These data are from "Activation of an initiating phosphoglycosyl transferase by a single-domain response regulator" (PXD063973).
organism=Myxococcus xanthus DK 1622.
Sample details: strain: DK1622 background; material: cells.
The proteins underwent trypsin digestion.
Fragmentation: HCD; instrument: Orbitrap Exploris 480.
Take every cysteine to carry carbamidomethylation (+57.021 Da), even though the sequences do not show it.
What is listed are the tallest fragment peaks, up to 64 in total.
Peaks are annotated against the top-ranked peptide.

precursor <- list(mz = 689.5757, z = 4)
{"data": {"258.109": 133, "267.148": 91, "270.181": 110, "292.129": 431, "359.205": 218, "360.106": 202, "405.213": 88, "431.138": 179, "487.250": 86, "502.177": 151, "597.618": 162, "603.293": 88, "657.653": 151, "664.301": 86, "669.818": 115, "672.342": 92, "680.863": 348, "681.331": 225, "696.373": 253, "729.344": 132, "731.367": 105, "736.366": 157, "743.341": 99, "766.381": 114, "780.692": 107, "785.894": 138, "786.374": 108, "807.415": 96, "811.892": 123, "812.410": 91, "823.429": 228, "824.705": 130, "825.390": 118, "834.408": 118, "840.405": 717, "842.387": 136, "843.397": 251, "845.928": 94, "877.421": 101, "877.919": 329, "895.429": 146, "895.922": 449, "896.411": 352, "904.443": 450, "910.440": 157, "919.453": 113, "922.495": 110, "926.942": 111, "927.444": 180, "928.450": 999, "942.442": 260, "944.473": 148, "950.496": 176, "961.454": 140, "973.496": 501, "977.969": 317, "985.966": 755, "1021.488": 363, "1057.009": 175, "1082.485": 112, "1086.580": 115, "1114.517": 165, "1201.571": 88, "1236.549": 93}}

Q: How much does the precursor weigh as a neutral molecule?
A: Applying (m/z − 1.00728) × 4 yields 2754.274 Da.

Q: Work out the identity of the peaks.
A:
y5	736.366
y6 +A	807.415
y7 +H	944.473
y10 +AAD	1201.571
y11++ +H	669.818
y14++ +GVQ	811.892
y15++ +G	840.405
y16++ +Q	904.443
y16+++	603.293
y17++ +Y	985.966
y17+++	657.653
y18++ +A	1021.488
y18+++	681.331
y19++ +A	1057.009
y20++ +D	1114.517
y20+++	743.341
y21+++ +E	786.374
y22++ +D	1236.549
y22+++	824.705
y24+++ +VI	895.429
y7-NH3	927.444
y16-NH3++	895.922
DAA internal	258.109
DED internal	360.106
DEDA internal	431.138

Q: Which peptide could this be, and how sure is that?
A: AVIDEDAAYQGGVQHAADHAFWVER
Probability correct: 99%

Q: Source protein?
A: Non-ribosomal peptide synthase MxcG (MXAN_3643, Q1D693), residues 185 to 209.

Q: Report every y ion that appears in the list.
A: y5, y6, y7, y10, y11, y14, y15, y16, y17, y18, y19, y20, y21, y22 and y24.

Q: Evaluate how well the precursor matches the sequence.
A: The calculated m/z equals 689.5769; accordingly, the error equals -1.8 ppm.